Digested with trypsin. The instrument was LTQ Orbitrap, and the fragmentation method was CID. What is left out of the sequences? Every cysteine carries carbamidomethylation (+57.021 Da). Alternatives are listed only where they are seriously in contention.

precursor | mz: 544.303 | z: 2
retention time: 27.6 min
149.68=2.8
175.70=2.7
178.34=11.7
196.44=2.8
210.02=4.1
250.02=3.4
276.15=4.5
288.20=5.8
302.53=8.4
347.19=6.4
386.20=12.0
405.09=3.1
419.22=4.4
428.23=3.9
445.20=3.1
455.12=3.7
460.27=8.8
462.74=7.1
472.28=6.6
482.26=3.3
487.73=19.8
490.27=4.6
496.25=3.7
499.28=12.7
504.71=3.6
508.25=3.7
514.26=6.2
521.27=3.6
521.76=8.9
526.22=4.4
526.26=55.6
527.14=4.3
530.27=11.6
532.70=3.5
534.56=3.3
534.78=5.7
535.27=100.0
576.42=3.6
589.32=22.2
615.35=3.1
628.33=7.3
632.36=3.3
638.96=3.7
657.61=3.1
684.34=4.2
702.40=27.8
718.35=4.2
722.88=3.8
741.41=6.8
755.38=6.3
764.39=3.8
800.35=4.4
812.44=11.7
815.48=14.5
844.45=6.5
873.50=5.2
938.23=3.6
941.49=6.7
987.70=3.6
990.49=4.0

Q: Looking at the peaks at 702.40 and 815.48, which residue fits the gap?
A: The separation is 113.08, consistent with leucine or isoleucine (L/I) at residue mass 113.08.

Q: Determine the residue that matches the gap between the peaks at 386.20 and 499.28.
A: A gap of 113.08 fits leucine or isoleucine (L/I), residue mass 113.08.

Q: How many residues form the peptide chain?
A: 10 residues.

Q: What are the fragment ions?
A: 276.15 (y2), 347.19 (y3), 386.20 (b4), 460.27 (y4), 472.28 (y8^2+), 482.26 (b5-17), 499.28 (b5), 589.32 (y5), 628.33 (b6), 702.40 (y6), 741.41 (b7), 812.44 (b8), 815.48 (y7), 941.49 (b9)

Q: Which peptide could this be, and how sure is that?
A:
1. GSQLIELAEK, probability 99%

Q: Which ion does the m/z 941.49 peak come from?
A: The m/z 941.49 peak is b9, meaning the first 9 residues (GSQLIELAE), charge 1+.

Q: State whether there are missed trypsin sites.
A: No, none.

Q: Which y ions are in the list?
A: y2, y3, y4, y5, y6, y7 and y8.